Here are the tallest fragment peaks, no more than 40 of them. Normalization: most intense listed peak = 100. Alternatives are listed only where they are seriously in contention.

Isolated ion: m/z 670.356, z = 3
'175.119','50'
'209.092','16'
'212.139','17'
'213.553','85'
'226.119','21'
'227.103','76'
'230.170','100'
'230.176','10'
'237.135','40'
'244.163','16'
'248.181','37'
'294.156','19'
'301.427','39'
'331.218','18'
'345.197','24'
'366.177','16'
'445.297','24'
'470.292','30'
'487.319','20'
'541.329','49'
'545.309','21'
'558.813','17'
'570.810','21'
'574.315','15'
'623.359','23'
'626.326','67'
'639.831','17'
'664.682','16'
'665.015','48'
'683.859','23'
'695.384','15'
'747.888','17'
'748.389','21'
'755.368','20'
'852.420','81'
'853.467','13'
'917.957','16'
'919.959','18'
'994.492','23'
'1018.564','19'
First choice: [TMT6plex]-TRAPQSMRPEAGPREP
Match probability: 90%
PTMs: a TMT 6/10/11-plex tag on the N-terminus; Monoisotopic mass: 2008.0475 Da; Explained intensity: 50%; Protein match: von Willebrand factor A domain-containing protein 1 (Vwa1, Q8R2Z5); Residues: 400-415; Species: Mus musculus; Order not fixed by the main ion series: A3-R8, A11-P16
Peaks accounted for:
- int AGP, 226.119
- y2-H2O, 227.103
- tag ion, 230.170
- b2^2+, 244.163
- b1, 331.218
- b2-NH3, 470.292
- b2, 487.319
- b3-NH3, 541.329
- b8-NH3^2+, 570.810
- y6, 626.326
- p-NH3^3+, 664.682
- b10-NH3^2+, 683.859
- b12-NH3^2+, 747.888
- b12-NH3^2+ isotope, 748.389
- y7, 755.368
- y8, 852.420
- b6-NH3, 853.467

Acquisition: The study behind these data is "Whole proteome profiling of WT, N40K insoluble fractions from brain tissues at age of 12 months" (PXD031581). Sample origin: Mus musculus. Recorded for this sample: run type: fraction series; material: hippocampus; time: 12 months of age; extract: RIPA-insoluble fraction (8 M urea, 2% SDS); tmt mix: wild type and N40K transgenic; fraction: 28. Peptides were produced with trypsin as the protease. The measurements used Q Exactive HF as the mass spectrometer and HCD for fragmentation.